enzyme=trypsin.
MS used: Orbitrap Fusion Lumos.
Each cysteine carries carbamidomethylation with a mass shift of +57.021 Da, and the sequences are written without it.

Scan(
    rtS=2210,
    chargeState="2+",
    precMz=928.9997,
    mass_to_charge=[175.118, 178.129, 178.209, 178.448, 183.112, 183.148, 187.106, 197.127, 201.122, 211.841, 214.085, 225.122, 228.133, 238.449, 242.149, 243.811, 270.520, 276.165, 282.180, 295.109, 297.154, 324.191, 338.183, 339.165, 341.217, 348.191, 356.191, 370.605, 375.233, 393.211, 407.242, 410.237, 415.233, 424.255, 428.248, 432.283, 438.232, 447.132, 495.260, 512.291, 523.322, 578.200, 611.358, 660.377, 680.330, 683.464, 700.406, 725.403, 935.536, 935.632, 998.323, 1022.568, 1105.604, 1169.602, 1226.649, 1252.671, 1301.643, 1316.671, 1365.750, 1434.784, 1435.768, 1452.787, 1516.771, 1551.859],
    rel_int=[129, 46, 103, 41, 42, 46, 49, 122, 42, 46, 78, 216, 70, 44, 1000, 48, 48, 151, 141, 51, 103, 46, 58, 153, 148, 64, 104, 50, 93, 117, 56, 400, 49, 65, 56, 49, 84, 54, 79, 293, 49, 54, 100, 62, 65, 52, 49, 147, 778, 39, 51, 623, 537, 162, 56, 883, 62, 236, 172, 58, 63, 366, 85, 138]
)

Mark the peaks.
y1 (175.118); int SI-H2O (183.112); int VS (187.106); int SI (201.122); b2-NH3 (225.122); int QV (228.133); b2 (242.149); y2 (276.165); int FM[+15.9949] (295.109); b3-NH3 (324.191); int HVT (338.183); b3 (341.217); int SIF (348.191); y3 (375.233); b4-H2O (410.237); int PINV (424.255); b4 (428.248); y4-NH3 (495.260); y4 (512.291); b5-H2O (523.322); y5 (611.358); int PINVHV (660.377); y6 (725.403); y8 (935.536); y9 (1022.568); y10-CH4SO (1105.604); y10 (1169.602); y11-CH4SO (1252.671); y11 (1316.671); y12-CH4SO (1365.750); y13-CH4SO (1452.787); y14-CH4SO (1551.859)

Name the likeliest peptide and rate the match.
LQVSIFM[+15.9949]SPINVHVTR
Posterior probability: 0.99

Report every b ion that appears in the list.
b2, b3 and b4.

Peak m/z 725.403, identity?
The identity of the m/z 725.403 peak is y6: the last 6 residues (NVHVTR), charge 1+.